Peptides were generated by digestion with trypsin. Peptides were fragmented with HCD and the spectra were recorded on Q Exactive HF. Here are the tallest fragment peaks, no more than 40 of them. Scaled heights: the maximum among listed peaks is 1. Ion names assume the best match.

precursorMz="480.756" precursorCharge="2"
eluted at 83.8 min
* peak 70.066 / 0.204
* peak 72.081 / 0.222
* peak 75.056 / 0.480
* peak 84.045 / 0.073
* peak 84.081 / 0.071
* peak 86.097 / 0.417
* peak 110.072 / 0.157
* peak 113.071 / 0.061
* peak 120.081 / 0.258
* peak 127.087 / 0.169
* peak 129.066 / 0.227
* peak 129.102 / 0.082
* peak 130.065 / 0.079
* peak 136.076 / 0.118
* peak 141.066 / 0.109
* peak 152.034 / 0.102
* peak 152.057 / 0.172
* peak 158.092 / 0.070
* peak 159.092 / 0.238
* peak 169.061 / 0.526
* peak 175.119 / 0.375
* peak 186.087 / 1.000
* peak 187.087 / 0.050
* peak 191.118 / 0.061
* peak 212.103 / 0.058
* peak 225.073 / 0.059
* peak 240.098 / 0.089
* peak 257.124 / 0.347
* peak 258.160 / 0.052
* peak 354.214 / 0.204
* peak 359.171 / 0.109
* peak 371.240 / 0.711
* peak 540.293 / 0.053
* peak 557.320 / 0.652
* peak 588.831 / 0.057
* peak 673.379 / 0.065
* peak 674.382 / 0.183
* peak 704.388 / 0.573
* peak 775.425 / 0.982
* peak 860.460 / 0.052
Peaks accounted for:
y1 175.119
y3 371.240
y4 557.320
y5 704.388
y6 775.425
b2 186.087
b3 257.124
y3-NH3 354.214
y4-NH3 540.293
b2-NH3 169.061
b3-NH3 240.098
a2 158.092
P immonium 70.066
V immonium 72.081
Q-NH3 immonium 84.045
F immonium 120.081
W immonium 159.092
Leading candidate: GQAFWPVR (confidence 99%)
Chemical formula: C46H65N13O10
Theoretical neutral mass: 959.4977 Da
Matched intensity: 69%
Bond coverage: 5 of 7
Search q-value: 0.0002
Order not fixed by the main ion series: G1-Q2, P6-V7